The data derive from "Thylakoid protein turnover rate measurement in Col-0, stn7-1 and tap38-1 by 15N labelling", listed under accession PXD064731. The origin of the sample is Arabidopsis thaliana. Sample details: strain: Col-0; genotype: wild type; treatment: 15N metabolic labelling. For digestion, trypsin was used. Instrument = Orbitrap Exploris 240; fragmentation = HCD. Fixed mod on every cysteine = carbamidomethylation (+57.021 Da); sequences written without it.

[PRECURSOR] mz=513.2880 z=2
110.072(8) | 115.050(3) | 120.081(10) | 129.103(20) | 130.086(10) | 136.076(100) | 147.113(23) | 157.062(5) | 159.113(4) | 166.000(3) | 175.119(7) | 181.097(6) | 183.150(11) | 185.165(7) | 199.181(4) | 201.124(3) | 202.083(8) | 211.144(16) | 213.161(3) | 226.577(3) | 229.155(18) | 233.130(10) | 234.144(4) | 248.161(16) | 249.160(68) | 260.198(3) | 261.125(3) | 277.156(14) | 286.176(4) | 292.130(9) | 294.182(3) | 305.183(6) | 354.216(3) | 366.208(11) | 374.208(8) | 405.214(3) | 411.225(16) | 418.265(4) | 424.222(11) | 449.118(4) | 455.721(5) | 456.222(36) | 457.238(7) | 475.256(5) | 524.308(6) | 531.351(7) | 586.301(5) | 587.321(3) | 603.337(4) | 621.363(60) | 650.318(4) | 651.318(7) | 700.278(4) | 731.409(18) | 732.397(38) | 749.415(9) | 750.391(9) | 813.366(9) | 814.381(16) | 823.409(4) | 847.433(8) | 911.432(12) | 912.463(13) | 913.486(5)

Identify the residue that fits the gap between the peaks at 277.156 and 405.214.
They sit 128.058 apart, and that matches glutamine (Q) (residue mass 128.059).

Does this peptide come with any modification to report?
None to report.

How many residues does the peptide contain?
Peptide length = 8 residues.

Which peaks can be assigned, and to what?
{"147.113": "y_1", "248.161": "y_2", "411.225": "y_3", "524.308": "y_4", "621.363": "y_5", "749.415": "y_6", "277.156": "b_2", "405.214": "b_3", "129.103": "y_1-18", "130.086": "y_1-17", "731.409": "y_6-18", "732.397": "y_6-17", "366.208": "y_6-18(2+)", "249.160": "a_2", "183.150": "int. PL-28", "211.144": "int. PL", "292.130": "int. YQ", "374.208": "int. PLY", "475.256": "int. PLYT", "136.076": "immonium Y"}

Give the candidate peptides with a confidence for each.
- LYQPLYTK [99%]

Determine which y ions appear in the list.
y1, y2, y3, y4, y5 and y6.

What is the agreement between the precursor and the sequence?
The m/z should be 513.2869 in theory, so the error is +2.1 ppm.